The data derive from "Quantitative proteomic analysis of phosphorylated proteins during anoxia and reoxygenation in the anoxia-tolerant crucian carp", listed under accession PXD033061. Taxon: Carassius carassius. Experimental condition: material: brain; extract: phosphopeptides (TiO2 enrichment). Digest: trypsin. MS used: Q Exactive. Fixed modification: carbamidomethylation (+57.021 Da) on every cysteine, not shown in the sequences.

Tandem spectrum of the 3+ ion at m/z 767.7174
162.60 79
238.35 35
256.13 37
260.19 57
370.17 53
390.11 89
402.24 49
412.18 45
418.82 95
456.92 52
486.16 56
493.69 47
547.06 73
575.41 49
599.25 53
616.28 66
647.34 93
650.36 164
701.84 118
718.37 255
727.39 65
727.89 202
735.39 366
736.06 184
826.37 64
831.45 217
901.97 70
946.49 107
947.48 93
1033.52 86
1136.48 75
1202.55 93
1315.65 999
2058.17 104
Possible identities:
1. DNCLLLAVSPANSDLANSDALK | very likely, 90%
Chemical formula: C96H161N27O36S | Intensity explained: 53% | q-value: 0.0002 | Observed mass: 2300.130 Da | Stretches of unproven order: D1-C3, L6-V8, P10-N12, N17-A20, L21-K22
Annotation: 1315.65 [y13]; 718.37 [y7]; 831.45 [y8]; 701.84 [y14++]; 946.49 [y9]; 647.34 [y6]; 390.11 [b3]; 1033.52 [y10]; 616.28 [b5]; 260.19 [y2]; 486.16 [b4-NH3]; 599.25 [b5-NH3]; 370.17 [int. SPAN]; 256.13 [int. SPA]